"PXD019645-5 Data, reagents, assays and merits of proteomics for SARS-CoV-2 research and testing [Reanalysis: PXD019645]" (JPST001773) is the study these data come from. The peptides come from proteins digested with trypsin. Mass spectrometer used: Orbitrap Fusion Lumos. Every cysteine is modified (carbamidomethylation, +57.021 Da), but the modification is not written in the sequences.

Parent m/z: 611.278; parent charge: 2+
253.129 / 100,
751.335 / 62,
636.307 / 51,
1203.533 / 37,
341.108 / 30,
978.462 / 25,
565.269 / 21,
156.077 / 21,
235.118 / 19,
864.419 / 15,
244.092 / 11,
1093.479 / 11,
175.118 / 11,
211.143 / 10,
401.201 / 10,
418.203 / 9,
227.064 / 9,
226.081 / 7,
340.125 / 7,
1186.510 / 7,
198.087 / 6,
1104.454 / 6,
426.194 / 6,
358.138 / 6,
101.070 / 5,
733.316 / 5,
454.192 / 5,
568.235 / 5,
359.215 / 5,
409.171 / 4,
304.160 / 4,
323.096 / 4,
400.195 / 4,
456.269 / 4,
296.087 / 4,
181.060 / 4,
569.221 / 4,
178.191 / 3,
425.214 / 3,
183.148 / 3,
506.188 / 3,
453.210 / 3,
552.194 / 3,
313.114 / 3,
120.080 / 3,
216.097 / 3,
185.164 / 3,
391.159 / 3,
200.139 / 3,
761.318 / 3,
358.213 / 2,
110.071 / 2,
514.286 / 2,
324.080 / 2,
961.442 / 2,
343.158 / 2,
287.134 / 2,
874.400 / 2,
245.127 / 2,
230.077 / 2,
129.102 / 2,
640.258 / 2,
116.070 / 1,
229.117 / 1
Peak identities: 175.118 (y1), 304.160 (y2), 418.203 (y3), 565.269 (y4), 636.307 (y5), 751.335 (y6), 864.419 (y7), 978.462 (y8), 1093.479 (y9), 244.092 (b2), 358.138 (b3), 287.134 (y2-NH3), 400.195 (y3-H2O), 961.442 (y8-NH3), 226.081 (b2-H2O), 227.064 (b2-NH3), 340.125 (b3-H2O), 341.108 (b3-NH3), 453.210 (b4-H2O), 454.192 (b4-NH3), 568.235 (b5-H2O), 569.221 (b5-NH3), 640.258 (b6-NH3), 101.070 (a1), 216.097 (a2), 229.117 (int. LD), 230.077 (int. DN), 343.158 (int. DNL), 391.159 (int. FNE), 120.080 (immonium F)
Proposed peptide: QDNLDAFNER (confident, 99%)
Chemical formula: C50H76N16O20 | Matched intensity: 52% | Bonds covered: 9 of 9 | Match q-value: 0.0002 | Neutral mass: 1220.541 Da